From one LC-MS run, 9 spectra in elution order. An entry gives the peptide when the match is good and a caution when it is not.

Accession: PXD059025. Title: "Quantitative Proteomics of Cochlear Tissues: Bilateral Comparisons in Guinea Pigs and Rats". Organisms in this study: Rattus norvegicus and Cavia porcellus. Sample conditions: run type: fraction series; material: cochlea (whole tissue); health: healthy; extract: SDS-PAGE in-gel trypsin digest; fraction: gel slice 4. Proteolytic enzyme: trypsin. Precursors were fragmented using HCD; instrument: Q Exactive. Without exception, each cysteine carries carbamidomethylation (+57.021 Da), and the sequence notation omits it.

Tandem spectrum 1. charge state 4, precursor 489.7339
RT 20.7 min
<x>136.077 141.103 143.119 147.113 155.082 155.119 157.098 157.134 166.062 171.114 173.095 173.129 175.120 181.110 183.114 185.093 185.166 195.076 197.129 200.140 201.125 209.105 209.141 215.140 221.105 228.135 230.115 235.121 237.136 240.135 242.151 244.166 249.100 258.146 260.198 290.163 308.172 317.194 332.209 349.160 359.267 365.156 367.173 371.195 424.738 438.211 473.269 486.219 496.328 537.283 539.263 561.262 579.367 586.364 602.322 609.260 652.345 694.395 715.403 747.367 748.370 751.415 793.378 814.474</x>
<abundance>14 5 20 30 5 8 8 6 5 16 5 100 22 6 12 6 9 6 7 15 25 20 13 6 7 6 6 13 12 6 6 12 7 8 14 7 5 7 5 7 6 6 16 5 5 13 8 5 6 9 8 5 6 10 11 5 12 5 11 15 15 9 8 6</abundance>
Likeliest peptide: TVTQHAVEGDCDM[Oxidation]HVLK
Confidence: 90%
Other contenders: none
Mass error: +9.6 ppm | Explained intensity: 34% | Protein: Alpha-2-HS-glycoprotein (AHSG, O70159) | Position in protein: 104-120 | Taxon: Cavia porcellus
Interpreted peaks:
  147.113 y1
  173.129 a2
  183.114 b2-H2O
  201.125 b2
  260.198 y2
  308.172 internal HAV
  359.267 y3
  367.173 internal TQH
  438.211 internal TQHA
  496.328 y4
  579.367 y5-CH4SO
  694.395 y6-CH4SO

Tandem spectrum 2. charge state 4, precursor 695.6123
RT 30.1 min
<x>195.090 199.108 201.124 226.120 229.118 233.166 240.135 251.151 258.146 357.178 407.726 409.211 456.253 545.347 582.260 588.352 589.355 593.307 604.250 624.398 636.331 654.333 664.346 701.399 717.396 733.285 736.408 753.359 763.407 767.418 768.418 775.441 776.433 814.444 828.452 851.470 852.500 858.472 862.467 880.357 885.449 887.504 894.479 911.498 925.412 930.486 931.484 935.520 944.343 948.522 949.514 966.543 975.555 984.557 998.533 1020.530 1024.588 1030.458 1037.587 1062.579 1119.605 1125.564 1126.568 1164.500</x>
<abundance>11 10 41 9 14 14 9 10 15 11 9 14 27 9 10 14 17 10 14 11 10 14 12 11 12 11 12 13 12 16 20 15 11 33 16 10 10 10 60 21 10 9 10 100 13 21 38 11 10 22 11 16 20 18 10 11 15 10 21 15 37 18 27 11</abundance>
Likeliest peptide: GCGPEKDHVFLQLHHLPPEQLATR
Confidence: 60%
Other contenders: none
Interpreted peaks:
  407.726 y7++
  456.253 y8++
  588.352 y5
  717.396 y6
  814.444 y7
  894.479 y8-NH3
  911.498 y8
  1024.588 y9

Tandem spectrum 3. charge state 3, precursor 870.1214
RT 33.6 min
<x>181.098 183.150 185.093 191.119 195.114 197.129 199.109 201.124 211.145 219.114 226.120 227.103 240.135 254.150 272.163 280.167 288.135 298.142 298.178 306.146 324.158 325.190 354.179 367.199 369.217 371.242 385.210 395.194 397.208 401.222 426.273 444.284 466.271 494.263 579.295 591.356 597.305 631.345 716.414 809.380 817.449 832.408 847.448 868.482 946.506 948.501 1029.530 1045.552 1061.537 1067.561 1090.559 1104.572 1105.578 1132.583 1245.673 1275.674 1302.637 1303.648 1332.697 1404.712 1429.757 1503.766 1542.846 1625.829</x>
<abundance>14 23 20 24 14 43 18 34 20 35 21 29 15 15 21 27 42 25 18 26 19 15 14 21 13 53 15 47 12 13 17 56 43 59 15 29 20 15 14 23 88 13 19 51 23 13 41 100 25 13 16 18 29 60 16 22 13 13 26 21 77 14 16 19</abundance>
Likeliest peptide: AFSLAPPEAVPQQKDPDPEFPTVK
Confidence: 90%
Other contenders: none
Mass error: +7.8 ppm | Explained intensity: 40% | Protein: Phosphoglucomutase 2 (PGM2, H0VP49) | Position in protein: 271-294 | Taxon: Cavia porcellus
Interpreted peaks:
  191.119 a2
  219.114 b2
  254.150 internal SLA-H2O
  272.163 internal SLA
  280.167 internal PTV-H2O
  288.135 b3-H2O
  298.142 internal PEA
  298.178 internal PTV
  306.146 b3
  324.158 internal PPE
  325.190 internal VPQ
  354.179 internal PQQ
  369.217 internal SLAP
  395.194 internal APPE
  397.208 internal PEAV
  401.222 b4-H2O
  426.273 y4-H2O
  444.284 y4
  494.263 internal PPEAV
  591.356 y5
  597.305 internal PQQKD
  817.449 y7
  1029.530 y9
  1625.829 y14

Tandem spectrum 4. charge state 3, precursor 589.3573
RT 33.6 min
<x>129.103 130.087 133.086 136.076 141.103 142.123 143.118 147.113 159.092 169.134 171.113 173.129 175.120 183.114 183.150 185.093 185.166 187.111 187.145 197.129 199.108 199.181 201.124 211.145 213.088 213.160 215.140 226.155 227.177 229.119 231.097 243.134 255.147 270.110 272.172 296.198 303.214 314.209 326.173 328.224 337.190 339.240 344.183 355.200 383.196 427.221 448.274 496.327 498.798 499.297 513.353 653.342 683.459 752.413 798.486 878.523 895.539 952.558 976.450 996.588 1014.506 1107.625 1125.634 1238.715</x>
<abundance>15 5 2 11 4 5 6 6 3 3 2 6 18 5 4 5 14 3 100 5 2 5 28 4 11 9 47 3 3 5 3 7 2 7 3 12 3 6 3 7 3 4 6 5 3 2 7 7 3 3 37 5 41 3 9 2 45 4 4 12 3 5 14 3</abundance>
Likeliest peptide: TIIVTIETPDGIPIKR
Confidence: 99%
Other contenders: none
Mass error: +8.6 ppm | Explained intensity: 84% | Protein: Complement C3 (C3, P12387) | Position in protein: 161-176 | Taxon: Cavia porcellus
Interpreted peaks:
  143.118 internal GI-CO
  171.113 internal GI
  173.129 internal VT-CO
  175.120 y1
  183.114 internal VT-H2O
  183.150 internal IP-CO
  185.093 internal PD-CO
  185.166 internal IV-CO
  187.145 a2
  197.129 b2-H2O
  199.108 internal TP
  199.181 internal II-CO
  201.124 internal VT
  211.145 internal IP
  213.088 internal PD
  213.160 internal IV
  215.140 b2
  227.177 internal II
  231.097 internal ET
  243.134 internal IE
  270.110 internal PDG
  296.198 internal IVT-H2O
  303.214 y2
  314.209 internal IVT
  326.173 internal TIE-H2O
  328.224 b3
  339.240 internal PIK
  344.183 internal TIE
  383.196 internal PDGI
  448.274 y8++
  496.327 y4-NH3
  498.798 y9++
  499.297 y9++ 13C
  513.353 y4
  683.459 y6
  798.486 y7
  895.539 y8
  996.588 y9
  1107.625 y10-H2O
  1125.634 y10
  1238.715 y11

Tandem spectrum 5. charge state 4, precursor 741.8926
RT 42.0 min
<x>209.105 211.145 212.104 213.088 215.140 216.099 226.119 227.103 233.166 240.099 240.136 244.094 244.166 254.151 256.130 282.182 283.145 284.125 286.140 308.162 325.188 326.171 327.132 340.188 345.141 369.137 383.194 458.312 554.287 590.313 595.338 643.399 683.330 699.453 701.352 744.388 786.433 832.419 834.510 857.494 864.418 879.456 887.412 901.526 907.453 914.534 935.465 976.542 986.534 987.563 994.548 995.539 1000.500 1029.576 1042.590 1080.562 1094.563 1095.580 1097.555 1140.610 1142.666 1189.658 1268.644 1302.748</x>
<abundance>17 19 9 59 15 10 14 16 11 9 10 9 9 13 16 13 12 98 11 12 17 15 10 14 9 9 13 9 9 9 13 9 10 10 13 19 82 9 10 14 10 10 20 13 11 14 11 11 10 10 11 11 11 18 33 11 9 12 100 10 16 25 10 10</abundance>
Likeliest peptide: GFPIKEEFLEQSEQLFGAKPVNLMGR
Confidence: 60%
Other contenders: none
Interpreted peaks:
  590.313 y5
  595.338 y11++
  786.433 y7
  879.456 b15-H2O++
  914.534 y8
  1042.590 y10
  1189.658 y11
  1302.748 y12

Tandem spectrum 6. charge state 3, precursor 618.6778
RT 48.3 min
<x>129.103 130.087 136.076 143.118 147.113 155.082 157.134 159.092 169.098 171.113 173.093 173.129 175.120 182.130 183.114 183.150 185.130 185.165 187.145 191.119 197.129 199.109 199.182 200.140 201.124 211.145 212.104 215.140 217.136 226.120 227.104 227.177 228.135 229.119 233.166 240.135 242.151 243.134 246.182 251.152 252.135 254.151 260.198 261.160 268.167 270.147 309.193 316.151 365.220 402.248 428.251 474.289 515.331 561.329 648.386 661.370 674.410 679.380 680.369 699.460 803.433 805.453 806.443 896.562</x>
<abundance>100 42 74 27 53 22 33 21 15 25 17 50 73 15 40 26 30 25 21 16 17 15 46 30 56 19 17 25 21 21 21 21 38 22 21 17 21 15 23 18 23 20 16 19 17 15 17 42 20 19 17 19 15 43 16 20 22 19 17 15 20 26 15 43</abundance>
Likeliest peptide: QVVTPPGLQEMISDLVK
Confidence: 99%
Other contenders: none
Mass error: +7.9 ppm | Explained intensity: 32% | Protein: Phosphoacetylglucosamine mutase (PGM3, A0A286XR47) | Position in protein: 470-486 | Taxon: Cavia porcellus
Interpreted peaks:
  129.103 y1-H2O
  130.087 y1-NH3
  147.113 y1
  200.140 a2
  228.135 b2
  246.182 y2
  252.135 internal PPG
  268.167 internal PGL
  309.193 b3-H2O
  316.151 internal ISD
  365.220 internal PPGL
  428.251 b4
  561.329 y5
  661.370 b7-H2O
  674.410 y6
  679.380 b7
  805.453 y7

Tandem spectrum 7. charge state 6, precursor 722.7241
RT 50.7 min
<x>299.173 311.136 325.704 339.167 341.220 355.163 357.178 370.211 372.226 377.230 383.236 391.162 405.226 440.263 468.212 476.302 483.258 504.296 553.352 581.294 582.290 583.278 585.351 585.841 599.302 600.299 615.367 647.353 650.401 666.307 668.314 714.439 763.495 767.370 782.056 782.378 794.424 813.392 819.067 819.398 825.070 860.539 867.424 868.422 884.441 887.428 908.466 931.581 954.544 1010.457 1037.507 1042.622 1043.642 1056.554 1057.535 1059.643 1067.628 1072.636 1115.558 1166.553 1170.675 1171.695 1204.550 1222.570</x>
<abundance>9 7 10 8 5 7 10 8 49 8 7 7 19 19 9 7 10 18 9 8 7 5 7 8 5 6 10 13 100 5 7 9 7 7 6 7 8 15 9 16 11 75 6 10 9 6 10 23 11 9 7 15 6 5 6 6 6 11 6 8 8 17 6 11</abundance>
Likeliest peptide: EKDLNTFSATDLKDLSSHQVNEFLAQVLQQAPLPLGHVK
Confidence: 90%
Other contenders: none
Mass error: +9.5 ppm | Explained intensity: 56% | Protein: Leukotriene A(4) hydrolase (LTA4H, H0VMU9) | Position in protein: 481-519 | Taxon: Cavia porcellus
Interpreted peaks:
  299.173 internal AQV
  325.704 y6++
  341.220 internal QVL
  355.163 b3-H2O
  370.211 internal LQQ
  383.236 y3
  391.162 internal NEF
  405.226 internal PLGH
  440.263 y4
  504.296 internal PLGHV
  553.352 y5
  582.290 b5-H2O
  583.278 b5-NH3
  585.841 y11-NH3++
  600.299 b5
  615.367 internal PLPLGH
  650.401 y6
  668.314 b12++
  763.495 y7
  782.056 b21+++
  825.070 b22+++
  860.539 y8
  931.581 y9
  1042.622 y10-NH3
  1059.643 y10
  1115.558 b20++
  1170.675 y11-NH3
  1204.550 b11-H2O
  1222.570 b11
Probable co-eluting peptide: ELNELVDAIEENFFQPQK/3 at m/z 721.70, with b3 357.178, y3 372.226, b5 599.302, y5 647.353, y6 794.424, b8 884.441, y7 908.466, y8 1037.507, y9 1166.553

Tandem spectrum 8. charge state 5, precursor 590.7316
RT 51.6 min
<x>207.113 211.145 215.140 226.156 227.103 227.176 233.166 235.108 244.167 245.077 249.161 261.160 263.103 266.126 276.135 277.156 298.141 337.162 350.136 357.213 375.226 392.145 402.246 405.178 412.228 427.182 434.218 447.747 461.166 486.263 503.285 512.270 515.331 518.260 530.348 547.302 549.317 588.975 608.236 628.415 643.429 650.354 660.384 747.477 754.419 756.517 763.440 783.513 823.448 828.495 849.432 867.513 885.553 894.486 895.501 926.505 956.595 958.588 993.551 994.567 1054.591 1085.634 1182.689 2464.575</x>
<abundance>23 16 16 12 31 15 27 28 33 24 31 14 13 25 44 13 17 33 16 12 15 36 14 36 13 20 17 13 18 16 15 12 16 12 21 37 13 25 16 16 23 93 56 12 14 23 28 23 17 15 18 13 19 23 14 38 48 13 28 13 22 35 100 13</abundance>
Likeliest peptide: GHAAPILYAVWAEAGFLPEAELLNLRK
Confidence: 99%
Other contenders: none
Mass error: +10.3 ppm | Explained intensity: 42%
Interpreted peaks:
  266.126 b3
  276.135 internal AGF
  298.141 internal PEA
  337.162 b4
  405.178 internal EAGF
  412.228 b8++
  427.182 internal PEAE
  434.218 b5
  447.747 b9++
  547.302 b6
  643.429 y5
  660.384 b7
  756.517 y6
  823.448 b8
  885.553 y7
  894.486 b9
  895.501 y24+++
  956.595 y8
  993.551 b10
  1085.634 y9
  1182.689 y10

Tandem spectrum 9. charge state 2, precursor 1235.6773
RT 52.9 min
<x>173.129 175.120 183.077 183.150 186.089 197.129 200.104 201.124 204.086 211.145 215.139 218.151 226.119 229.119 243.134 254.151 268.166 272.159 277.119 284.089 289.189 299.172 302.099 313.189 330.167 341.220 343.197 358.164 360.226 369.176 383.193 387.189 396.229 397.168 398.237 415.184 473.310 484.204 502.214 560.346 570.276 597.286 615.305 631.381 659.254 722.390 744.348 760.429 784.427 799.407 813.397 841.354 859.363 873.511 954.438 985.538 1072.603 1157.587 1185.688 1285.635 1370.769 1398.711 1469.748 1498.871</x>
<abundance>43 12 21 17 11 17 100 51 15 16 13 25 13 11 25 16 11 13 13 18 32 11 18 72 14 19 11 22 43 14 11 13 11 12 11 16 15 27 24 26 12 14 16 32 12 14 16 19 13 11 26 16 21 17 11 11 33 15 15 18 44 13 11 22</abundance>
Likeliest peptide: SLEGDLEDLKGQIAQLEASLAAAK
Confidence: 90%
Other contenders: none
Mass error: +17.7 ppm | Explained intensity: 77% | Protein: Lamin B1 (LMNB1, A0A286Y2L8) | Position in protein: 68-91 | Taxon: Cavia porcellus
Interpreted peaks:
  173.129 a2
  186.089 internal GQ
  200.104 internal AQ
  201.124 b2
  215.139 internal LE-CO
  218.151 y2
  229.119 internal DL
  243.134 internal LE
  272.159 y3-NH3
  284.089 internal EGD-H2O
  289.189 y3
  299.172 internal GQI
  302.099 internal EGD
  313.189 internal QIA
  330.167 b3
  343.197 y4-NH3
  358.164 internal DLE
  360.226 y4
  369.176 b4-H2O
  387.189 b4
  415.184 internal LEGD
  473.310 y5
  484.204 b5-H2O
  502.214 b5
  560.346 y6
  597.286 b6-H2O
  615.305 b6
  631.381 y7
  744.348 b7
  760.429 y8
  799.407 b15++
  841.354 b8-H2O
  859.363 b8
  873.511 y9
  954.438 b9-H2O
  1072.603 y11
  1157.587 b11
  1185.688 y12
  1285.635 b12
  1370.769 y14
  1398.711 b13
  1469.748 b14
  1498.871 y15